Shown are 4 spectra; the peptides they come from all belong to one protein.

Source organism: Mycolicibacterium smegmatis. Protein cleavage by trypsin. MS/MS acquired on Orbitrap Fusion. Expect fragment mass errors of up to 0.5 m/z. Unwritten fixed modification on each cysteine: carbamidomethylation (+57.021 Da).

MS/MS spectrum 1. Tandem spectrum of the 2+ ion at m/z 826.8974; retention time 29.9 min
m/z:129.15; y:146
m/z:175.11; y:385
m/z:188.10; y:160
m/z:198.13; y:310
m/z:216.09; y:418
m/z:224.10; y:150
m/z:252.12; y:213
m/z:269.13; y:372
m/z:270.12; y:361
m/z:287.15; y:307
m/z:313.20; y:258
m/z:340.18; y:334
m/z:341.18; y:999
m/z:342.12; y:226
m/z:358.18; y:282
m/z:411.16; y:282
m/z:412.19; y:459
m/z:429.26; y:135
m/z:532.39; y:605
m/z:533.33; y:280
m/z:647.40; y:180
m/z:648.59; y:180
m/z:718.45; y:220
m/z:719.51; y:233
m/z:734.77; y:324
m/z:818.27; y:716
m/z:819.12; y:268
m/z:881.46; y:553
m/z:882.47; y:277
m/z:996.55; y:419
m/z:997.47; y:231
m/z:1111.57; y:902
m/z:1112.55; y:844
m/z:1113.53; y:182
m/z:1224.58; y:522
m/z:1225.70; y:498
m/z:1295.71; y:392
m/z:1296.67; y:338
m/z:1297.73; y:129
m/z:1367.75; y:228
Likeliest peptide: QSAAAIDDYADTAGKR [high, 99%]
Peak assignments: 341.18 is b4-NH3 | 1111.57 is y10 | 818.27 is prec-H2O++ | 532.39 is y5 | 881.46 is y8 | 1224.58 is y11 | 1225.70 is y11 M+1 | 412.19 is b5-NH3 | 996.55 is y9 | 216.09 is b2 | 1295.71 is y12 | 175.11 is y1 | 269.13 is b3-H2O | 1296.67 is y12 M+1 | 340.18 is b4-H2O | 198.13 is b2-H2O | 287.15 is b3 | 358.18 is b4 | 411.16 is b5-H2O | 533.33 is y5 M+1 | 882.47 is y8 M+1 | 719.51 is y14++ | 997.47 is y9 M+1 | 718.45 is y7 | 647.40 is y6 | 188.10 is a2 | 429.26 is b5

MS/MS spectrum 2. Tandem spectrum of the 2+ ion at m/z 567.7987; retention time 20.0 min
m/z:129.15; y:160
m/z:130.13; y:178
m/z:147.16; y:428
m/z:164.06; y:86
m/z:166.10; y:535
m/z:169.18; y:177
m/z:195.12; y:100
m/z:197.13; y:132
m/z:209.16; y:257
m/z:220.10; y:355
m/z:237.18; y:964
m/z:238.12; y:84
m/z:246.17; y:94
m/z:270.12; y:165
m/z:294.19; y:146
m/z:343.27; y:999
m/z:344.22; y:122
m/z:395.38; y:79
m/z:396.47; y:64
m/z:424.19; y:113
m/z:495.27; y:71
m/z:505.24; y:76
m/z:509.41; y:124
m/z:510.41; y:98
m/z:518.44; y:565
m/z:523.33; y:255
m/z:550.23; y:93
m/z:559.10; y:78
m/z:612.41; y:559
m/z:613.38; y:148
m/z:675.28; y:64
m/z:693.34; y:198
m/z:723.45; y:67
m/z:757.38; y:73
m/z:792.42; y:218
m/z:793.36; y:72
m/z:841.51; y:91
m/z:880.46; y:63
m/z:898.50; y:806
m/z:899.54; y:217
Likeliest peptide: VHGTQPGDPVK [high, 99%]
Peak assignments: 343.27 is y3 | 237.18 is b2 | 898.50 is y9 | 518.44 is y10++ | 612.41 is y6 | 147.16 is y1 | 209.16 is a2 | 523.33 is b5 | 792.42 is b8 | 899.54 is y9 M+1 | 130.13 is y1-NH3 | 129.15 is y1-H2O | 613.38 is y6 M+1 | 294.19 is b3 | 509.41 is y10-H2O++ | 246.17 is y2 | 841.51 is y8 | 395.38 is b4 | 505.24 is b5-H2O | 793.36 is b8 M+1 | 495.27 is a5 | 723.45 is y7-NH3 | 880.46 is y9-H2O

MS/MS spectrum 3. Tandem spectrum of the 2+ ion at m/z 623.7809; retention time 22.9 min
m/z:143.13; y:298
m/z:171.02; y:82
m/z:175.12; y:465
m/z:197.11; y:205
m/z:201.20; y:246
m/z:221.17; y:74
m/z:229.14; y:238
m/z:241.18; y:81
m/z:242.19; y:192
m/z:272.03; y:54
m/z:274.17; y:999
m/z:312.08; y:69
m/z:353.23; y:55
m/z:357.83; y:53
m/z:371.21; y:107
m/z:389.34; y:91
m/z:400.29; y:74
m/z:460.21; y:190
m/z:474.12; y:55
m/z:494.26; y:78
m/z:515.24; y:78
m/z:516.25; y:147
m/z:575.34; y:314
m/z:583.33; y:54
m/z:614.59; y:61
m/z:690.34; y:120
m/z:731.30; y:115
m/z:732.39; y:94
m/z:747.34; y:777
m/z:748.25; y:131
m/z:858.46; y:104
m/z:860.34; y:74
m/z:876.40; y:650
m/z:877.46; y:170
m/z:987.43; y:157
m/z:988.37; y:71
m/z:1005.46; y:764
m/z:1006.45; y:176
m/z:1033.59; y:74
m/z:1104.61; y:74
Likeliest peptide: AAVEEGDDADVR [high, 99%]
Peak assignments: 274.17 is y2 | 747.34 is y7 | 1005.46 is y9 | 876.40 is y8 | 175.12 is y1 | 575.34 is y5 | 143.13 is b2 | 242.19 is b3 | 460.21 is y4 | 1006.45 is y9 M+1 | 877.46 is y8 M+1 | 987.43 is y9-H2O | 748.25 is y7 M+1 | 690.34 is y6 | 371.21 is b4 | 858.46 is b9 | 389.34 is y3 | 494.26 is y9-H2O++ | 1104.61 is y10 | 353.23 is b4-H2O

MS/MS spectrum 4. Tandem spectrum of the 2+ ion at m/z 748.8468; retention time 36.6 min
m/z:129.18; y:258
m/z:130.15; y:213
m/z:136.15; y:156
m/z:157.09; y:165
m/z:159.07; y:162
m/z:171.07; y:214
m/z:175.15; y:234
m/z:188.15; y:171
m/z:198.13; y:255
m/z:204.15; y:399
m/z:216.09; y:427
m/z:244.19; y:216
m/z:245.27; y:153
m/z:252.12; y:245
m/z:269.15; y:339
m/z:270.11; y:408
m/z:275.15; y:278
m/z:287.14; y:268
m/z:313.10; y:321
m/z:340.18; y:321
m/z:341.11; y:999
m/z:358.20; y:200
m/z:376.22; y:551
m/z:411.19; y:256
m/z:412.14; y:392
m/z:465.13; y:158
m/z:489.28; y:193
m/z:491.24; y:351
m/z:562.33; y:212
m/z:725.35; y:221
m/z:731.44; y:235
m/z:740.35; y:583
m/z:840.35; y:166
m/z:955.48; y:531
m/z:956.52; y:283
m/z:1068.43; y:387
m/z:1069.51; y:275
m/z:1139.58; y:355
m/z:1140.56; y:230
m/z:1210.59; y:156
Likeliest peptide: QSAAAIDDYADTAGK [high, 99%]
Peak assignments: 341.11 is b4-NH3 | 376.22 is y4 | 955.48 is y9 | 216.09 is b2 | 270.11 is b3-NH3 | 204.15 is y2 | 412.14 is b5-NH3 | 1068.43 is y10 | 1139.58 is y11 | 491.24 is y5 | 269.15 is b3-H2O | 340.18 is b4-H2O | 956.52 is y9 M+1 | 275.15 is y3 | 1069.51 is y10 M+1 | 287.14 is b3 | 129.18 is y1-H2O | 411.19 is b5-H2O | 198.13 is b2-H2O | 1140.56 is y11 M+1 | 725.35 is y7 | 562.33 is y6 | 358.20 is b4 | 188.15 is a2 | 840.35 is y8 | 136.15 is imm. Y | 1210.59 is y12

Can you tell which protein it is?
Short chain dehydrogenase (MSMEG_2026, A0QU00).

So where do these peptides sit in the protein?
AAVEEGDDADVR (89-100), QSAAAIDDYADTAGK (191-205), QSAAAIDDYADTAGKR (191-206), VHGTQPGDPVK (213-223).

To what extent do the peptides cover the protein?
Coverage: 39 of 276 residues, 14%.